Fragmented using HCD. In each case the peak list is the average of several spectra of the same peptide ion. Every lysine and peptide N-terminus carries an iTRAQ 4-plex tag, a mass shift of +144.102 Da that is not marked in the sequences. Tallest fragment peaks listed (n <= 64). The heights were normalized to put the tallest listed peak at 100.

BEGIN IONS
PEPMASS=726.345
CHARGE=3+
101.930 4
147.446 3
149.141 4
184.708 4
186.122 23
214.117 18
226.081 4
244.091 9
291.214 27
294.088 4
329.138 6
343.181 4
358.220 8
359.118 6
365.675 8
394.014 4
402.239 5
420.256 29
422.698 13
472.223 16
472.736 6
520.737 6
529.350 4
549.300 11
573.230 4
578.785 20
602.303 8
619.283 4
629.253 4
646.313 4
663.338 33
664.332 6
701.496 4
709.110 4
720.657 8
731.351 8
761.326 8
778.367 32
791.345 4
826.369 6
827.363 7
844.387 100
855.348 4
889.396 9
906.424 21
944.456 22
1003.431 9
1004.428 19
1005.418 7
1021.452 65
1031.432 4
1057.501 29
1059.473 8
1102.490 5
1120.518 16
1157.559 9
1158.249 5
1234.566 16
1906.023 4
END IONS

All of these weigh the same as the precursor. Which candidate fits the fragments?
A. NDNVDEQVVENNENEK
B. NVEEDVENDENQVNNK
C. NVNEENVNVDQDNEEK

C. b and y ion matches: 4 for A, 3 for B and 12 for C.

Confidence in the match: 99%
Annotated peaks:
internal VN-CO	186.122
internal VN	214.117
internal NE-H2O	226.081
internal NE	244.091
y1	291.214
internal NVD	329.138
b2	358.220
internal DQD	359.118
y2-H2O	402.239
y2	420.256
y3	549.300
y4-NH3	646.313
y4	663.338
y4 M+1	664.332
y5	778.367
b6-NH3	827.363
b6	844.387
y6-NH3	889.396
y6	906.424
y7-H2O	1003.431
y7-NH3	1004.428
y7-NH3 M+1	1005.418
y7	1021.452
b8	1057.501
y8	1120.518
y9	1234.566